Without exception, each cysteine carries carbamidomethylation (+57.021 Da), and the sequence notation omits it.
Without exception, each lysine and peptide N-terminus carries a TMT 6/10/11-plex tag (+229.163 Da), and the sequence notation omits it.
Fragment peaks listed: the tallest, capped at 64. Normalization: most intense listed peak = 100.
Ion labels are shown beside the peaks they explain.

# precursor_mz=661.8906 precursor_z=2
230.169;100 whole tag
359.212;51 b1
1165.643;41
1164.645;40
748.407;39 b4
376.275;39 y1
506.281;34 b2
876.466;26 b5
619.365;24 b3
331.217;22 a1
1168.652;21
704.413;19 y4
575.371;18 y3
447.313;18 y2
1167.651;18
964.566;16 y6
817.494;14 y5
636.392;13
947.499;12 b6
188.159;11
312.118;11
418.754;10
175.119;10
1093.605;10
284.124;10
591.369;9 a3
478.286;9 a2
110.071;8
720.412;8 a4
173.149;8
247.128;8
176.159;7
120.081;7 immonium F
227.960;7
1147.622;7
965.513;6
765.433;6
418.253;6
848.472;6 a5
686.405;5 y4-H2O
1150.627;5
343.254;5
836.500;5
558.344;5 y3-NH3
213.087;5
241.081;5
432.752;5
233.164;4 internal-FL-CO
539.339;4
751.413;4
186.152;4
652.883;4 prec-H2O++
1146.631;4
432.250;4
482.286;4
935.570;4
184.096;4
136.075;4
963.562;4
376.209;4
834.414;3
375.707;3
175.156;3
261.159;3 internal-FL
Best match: EFLEQAK [99%]
Chemical formula: C55[13C]8H101N11[15N]2O17 | Theoretical neutral mass: 1321.7647 Da | Precursor error: +1.4 ppm | Bond coverage: 6 of 6

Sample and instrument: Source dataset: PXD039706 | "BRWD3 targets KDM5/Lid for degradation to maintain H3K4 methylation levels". The sample originates from Drosophila melanogaster. The sample: material: embryos; time: 18-24 h after egg laying; extract: anti-HA immunoprecipitation; mixed conditions: BRWD3-HA IP and Oregon-R control IP, 3 replicates each. The proteins had been digested by trypsin. Mass spectrometer Orbitrap Fusion, fragmentation HCD.